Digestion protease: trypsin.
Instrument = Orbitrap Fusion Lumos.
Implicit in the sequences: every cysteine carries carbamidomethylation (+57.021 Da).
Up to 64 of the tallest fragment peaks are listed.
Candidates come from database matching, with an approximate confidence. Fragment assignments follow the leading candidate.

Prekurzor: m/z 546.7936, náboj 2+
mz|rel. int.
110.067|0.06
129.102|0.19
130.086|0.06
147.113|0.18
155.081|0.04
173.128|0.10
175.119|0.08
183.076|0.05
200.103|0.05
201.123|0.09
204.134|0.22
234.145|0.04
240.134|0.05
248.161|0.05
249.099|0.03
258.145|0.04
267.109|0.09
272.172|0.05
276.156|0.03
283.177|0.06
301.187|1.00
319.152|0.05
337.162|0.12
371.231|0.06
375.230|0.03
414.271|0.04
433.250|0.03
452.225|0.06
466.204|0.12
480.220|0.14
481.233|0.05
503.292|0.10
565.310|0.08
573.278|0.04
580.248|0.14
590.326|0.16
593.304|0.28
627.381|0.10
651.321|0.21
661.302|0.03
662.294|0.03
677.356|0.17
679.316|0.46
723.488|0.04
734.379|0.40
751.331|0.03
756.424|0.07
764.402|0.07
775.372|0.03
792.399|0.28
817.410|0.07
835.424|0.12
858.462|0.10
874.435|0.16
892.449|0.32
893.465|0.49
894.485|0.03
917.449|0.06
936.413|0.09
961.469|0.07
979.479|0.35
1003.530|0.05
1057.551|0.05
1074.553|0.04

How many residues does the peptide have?
11 residues.

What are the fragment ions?
147.11: y1
204.13: y2
301.19: y3
414.27: y4
627.38: y7
756.42: y8
200.10: b2
337.16: b3
466.20: b4
580.25: b6
679.32: b7
792.40: b8
129.10: y1-H2O
130.09: y1-NH3
283.18: y3-H2O
1003.53: y10-H2O
183.08: b2-NH3
319.15: b3-H2O
661.30: b7-H2O
662.29: b7-NH3
775.37: b8-NH3
651.32: a7
764.40: a8

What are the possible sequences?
{"AQHEGGVIPGK": "firm, 99%"}
Another precursor seems to contribute: LSGTGSSGATVR, 2+, precursor 546.79. Ions: y1 175.12, b2 201.12, b3 258.15, y5 503.29, y6 590.33, y7 677.36, y8 734.38, y9 835.42, y10 892.45, y11 979.48